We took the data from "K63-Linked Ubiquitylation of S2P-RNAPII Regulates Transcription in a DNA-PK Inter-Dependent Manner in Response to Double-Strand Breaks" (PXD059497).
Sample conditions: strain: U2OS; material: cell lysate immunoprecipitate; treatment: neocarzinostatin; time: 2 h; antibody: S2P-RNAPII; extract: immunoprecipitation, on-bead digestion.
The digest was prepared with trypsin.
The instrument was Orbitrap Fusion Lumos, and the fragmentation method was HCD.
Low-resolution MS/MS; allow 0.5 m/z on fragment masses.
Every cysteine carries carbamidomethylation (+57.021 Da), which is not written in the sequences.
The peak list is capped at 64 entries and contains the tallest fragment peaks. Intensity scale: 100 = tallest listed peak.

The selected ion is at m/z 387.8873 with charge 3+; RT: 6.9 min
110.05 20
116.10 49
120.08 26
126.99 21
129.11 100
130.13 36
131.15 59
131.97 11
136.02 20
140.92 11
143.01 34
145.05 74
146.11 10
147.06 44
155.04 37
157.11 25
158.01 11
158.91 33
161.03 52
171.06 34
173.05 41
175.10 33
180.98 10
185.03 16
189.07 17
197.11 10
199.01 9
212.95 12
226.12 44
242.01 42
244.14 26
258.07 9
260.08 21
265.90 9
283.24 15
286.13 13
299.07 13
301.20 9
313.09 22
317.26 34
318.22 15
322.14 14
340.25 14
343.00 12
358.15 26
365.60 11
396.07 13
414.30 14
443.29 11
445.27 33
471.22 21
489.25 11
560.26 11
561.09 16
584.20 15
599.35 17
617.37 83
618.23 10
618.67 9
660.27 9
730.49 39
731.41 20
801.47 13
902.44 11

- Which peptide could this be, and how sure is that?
  1) TSATALGDKGLK: 0.99

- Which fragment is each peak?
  [(129.11, "y1-H2O"), (147.06, "y1"), (161.03, "a2"), (171.06, "b2-H2O"), (189.07, "b2"), (260.08, "b3"), (317.26, "y3"), (414.30, "b9-H2O^2 or b5-H2O"), (445.27, "y4"), (560.26, "y5"), (617.37, "y6"), (618.23, "y6 M+1"), (730.49, "y7"), (731.41, "y7 M+1"), (801.47, "y8"), (902.44, "b10 or y9")]

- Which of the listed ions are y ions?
  y1, y3, y4, y5, y6, y7 and y8.